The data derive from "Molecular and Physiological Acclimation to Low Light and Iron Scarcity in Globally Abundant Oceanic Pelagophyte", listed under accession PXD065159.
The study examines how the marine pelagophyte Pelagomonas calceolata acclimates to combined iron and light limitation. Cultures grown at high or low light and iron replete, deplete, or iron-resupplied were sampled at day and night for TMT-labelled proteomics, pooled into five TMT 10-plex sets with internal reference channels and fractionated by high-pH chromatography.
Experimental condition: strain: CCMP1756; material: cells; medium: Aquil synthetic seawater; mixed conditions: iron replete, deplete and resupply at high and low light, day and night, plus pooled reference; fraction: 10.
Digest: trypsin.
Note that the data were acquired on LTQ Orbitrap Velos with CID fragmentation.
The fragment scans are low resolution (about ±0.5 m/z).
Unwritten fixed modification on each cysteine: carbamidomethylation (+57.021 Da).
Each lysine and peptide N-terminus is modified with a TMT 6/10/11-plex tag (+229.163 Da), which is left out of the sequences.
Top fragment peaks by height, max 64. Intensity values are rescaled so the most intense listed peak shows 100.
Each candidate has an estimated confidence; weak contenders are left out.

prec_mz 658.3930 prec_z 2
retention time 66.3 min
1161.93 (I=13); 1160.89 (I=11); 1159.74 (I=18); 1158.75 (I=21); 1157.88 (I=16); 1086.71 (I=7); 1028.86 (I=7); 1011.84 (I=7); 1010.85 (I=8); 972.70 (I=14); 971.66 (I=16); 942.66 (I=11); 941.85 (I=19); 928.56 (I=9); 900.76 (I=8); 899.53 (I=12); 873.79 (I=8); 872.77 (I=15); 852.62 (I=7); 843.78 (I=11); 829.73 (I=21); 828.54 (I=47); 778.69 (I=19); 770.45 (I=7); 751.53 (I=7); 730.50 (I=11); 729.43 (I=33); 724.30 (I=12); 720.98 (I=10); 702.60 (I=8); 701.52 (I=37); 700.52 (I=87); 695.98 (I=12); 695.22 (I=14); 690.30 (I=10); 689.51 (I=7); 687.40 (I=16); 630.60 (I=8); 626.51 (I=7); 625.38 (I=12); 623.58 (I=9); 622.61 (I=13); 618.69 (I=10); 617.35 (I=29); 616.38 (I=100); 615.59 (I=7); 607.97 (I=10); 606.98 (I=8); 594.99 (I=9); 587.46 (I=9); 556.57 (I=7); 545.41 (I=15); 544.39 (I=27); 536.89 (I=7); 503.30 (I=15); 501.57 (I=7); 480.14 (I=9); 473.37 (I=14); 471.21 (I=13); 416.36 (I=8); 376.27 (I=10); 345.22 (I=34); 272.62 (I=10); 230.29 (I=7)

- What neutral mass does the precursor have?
  1314.771 Da, where the mass equals 2 times (m/z − 1.00728).

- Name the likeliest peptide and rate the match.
  DVGDLVISLR
Conf.: 99%

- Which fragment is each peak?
  587.46 → y5
700.52 → y6 +L
971.66 → y9 +VGD
345.22 → b1 +D
616.38 → b4 +VGD
729.43 → b5 +L
828.54 → b6 +V
416.36 → a2
473.37 → a3
617.35 → b4 isotope
701.52 → y6 isotope
730.50 → b5 isotope
829.73 → b6 isotope

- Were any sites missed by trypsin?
  No site was missed.

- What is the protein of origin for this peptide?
  YdbS-like PH domain-containing protein (PCAL00307_LOCUS20867, A0A7S4ECW5), residues 151 to 160.